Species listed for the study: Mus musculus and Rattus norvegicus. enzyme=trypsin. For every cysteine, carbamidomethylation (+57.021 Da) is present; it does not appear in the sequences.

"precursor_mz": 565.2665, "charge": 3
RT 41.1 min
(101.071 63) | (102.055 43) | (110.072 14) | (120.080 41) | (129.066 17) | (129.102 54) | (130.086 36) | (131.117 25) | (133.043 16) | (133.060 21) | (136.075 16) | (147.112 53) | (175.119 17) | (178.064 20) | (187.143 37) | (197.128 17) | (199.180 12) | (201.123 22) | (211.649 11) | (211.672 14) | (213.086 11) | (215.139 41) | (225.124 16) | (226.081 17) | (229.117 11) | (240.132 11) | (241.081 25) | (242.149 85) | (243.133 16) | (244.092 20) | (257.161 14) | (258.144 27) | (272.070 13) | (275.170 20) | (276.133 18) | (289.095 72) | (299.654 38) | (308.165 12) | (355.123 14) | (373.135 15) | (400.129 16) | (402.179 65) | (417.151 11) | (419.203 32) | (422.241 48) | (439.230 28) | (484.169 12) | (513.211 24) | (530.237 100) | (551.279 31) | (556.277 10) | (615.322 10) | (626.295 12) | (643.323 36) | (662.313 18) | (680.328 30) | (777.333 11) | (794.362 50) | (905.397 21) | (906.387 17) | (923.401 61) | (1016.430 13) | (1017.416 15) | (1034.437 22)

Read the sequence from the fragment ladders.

At charge 3+, a precursor m/z of 565.2665 gives a neutral mass of 1692.778 Da.

We read the y series from the C-terminus, starting from water plus a proton (19.018):
y1 147.112: +128.094 = K
y2 275.170: +128.058 = Q
y3 422.241: +147.071 = F
y4 551.279: +129.038 = E
y5 680.328: +129.049 = E
y6 794.362: +114.034 = N
y7 923.401: +129.039 = E
What is left from the last y ion to MH+: 770.38 = an unassigned stretch

Reading from the N-terminal end, the b series starts at a proton (1.007):
b2 242.149: +241.142 = a gap that fits L/I + Q (order open)
b3 402.179: +160.030 = C(+57.02)
b4 530.237: +128.058 = Q
b5 643.323: +113.086 = L/I

Given the precursor mass, the b ion at 643.323 and the y ion at 923.401 break bonds that are 128.07 apart: Q

Putting the steps together: <241.142>CQLQENEEFQK. This is not a full sequence. Mass does not tell L from I, so L stands for either.

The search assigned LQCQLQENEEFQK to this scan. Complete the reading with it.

241.142 Da is LQ, whose residues add up to 241.143.
The whole peptide comes to 1692.778 Da, against 1692.778 measured.

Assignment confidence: very high
Identified fragments:
imm(Q) 101.071
imm(E) 102.055
imm(F) 120.080
y1-18 129.102
y1-17 130.086
imm(C(cam)) 133.043
y1 147.112
b2-17 225.124
int. EN-18 226.081
b2 242.149
int. EN 244.092
y2-18 257.161
y2-17 258.144
y2 275.170
int. FQ 276.133
int. QC 289.095
int. ENE-18 355.123
int. ENE 373.135
b3 402.179
int. QCQ 417.151
y3 422.241
b4-17 513.211
b4 530.237
y4 551.279
a5 615.322
b5-17 626.295
b5 643.323
y5-18 662.313
y5 680.328
y6-17 777.333
y6 794.362
y7-18 905.397
y7-17 906.387
y7 923.401
y8-17 1034.437